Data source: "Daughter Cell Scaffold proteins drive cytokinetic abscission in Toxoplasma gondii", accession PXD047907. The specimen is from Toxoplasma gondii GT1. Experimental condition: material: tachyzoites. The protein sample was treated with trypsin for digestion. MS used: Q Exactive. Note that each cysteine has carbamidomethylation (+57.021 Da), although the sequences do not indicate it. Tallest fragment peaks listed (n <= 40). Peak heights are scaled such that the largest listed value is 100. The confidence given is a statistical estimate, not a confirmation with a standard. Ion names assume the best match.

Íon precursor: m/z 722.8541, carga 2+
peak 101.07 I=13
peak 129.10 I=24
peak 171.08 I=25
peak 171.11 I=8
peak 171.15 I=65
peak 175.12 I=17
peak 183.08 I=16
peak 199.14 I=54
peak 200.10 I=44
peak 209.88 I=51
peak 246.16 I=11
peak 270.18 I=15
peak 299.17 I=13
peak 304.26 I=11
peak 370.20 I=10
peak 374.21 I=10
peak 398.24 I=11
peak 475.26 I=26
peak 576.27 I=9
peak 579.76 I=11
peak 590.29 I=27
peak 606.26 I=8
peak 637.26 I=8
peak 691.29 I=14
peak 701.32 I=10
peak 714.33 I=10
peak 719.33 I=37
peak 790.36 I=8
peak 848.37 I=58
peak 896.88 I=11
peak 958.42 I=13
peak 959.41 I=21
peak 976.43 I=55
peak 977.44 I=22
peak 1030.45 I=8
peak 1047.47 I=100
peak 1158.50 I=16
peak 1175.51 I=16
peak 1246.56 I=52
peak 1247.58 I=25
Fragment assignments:
m/z 101.07: immonium Q
m/z 171.11: VA internal
m/z 171.15: a2+
m/z 175.12: y1+
m/z 199.14: b2+
m/z 200.10: AQ internal
m/z 246.16: y2+
m/z 270.18: b3+
m/z 299.17: VAQ internal
m/z 370.20: VAQA internal
m/z 374.21: y3+
m/z 398.24: b4+
m/z 475.26: y4+
m/z 590.29: y5+
m/z 701.32: y6-H2O+
m/z 719.33: y6+
m/z 848.37: y7+
m/z 958.42: y8-H2O+
m/z 959.41: y8-NH3+
m/z 976.43: y8+
m/z 1030.45: y9-NH3+
m/z 1047.47: y9+
m/z 1158.50: y10-NH3+
m/z 1175.51: y10+
m/z 1246.56: y11+
Putative IDs: {"VVAQAQEEDTQAR": "secure"}
Formula: C58H97N19O24; Share of listed intensity explained: 74%; Bonds covered: 11 of 12; Species: Toxoplasma gondii